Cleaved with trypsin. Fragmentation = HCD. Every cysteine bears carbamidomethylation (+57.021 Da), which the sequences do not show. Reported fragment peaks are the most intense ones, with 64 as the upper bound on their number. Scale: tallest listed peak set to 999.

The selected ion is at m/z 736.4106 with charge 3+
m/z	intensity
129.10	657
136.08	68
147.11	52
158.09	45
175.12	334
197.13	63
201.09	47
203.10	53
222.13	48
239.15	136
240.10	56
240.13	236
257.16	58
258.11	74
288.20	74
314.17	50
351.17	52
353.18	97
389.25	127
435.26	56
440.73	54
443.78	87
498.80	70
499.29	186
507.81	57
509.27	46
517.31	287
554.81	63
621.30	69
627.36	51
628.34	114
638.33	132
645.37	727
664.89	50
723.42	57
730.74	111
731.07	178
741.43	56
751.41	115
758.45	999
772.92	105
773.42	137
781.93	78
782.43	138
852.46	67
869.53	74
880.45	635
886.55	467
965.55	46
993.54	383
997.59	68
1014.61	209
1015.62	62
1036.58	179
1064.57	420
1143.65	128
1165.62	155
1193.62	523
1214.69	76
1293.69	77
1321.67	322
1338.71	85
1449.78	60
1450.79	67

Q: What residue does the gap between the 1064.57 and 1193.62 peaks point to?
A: Gap: 129.05 | Match: glutamate (E) | Residue mass: 129.04

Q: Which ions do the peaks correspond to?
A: 175.12 -> y1 +R; 288.20 -> y2 +L; 389.25 -> y3 +T; 517.31 -> y4 +Q; 645.37 -> y5 +Q; 758.45 -> y6 +L; 886.55 -> y7 +K; 443.78 -> y7++; 1014.61 -> y8 +Q; 507.81 -> y8++; 1143.65 -> y9 +E; 1214.69 -> y10 +A; 353.18 -> b3 +[Gln->pyro-Glu]-QLQ; 638.33 -> b5 +ER; 751.41 -> b6 +L; 880.45 -> b7 +E; 440.73 -> b7++; 993.54 -> b8 +L; 1064.57 -> b9 +A; 1193.62 -> b10 +E; 1321.67 -> b11 +Q; 1449.78 -> b12 +K; 781.93 -> b13++ +L; 158.09 -> y1-NH3; 499.29 -> y4-H2O; 627.36 -> y5-H2O; 628.34 -> y5-NH3; 741.43 -> y6-NH3; 869.53 -> y7-NH3; 435.26 -> y7-NH3++; 997.59 -> y8-NH3; 498.80 -> y8-H2O++; 621.30 -> b5-NH3; 772.92 -> b13-H2O++; 773.42 -> b13-NH3++; 197.13 -> a2; 723.42 -> a6; 1036.58 -> a9; 1165.62 -> a10; 730.74 -> p-NH3+++; 201.09 -> int(AE); 240.10 -> int(QE-H2O); 257.16 -> int(QK); 258.11 -> int(QE); 314.17 -> int(ELA); 731.07 -> p-NH3+++ M+1; 782.43 -> b13++ M+1; 1450.79 -> b12 M+1

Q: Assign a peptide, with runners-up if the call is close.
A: [Gln->pyro-Glu]-QLQERLELAEQKLQQTLR
Confidence in the match: 99%
Other candidates: none close

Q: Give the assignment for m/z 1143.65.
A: m/z 1143.65 is labelled y9, which refers to the last 9 residues (EQKLQQTLR), charge 1+.

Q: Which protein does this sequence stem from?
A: Liprin-alpha-1 (PPFIA1, Q13136), residues 366 to 383.

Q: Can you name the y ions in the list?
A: y1, y2, y3, y4, y5, y6, y7, y8, y9 and y10.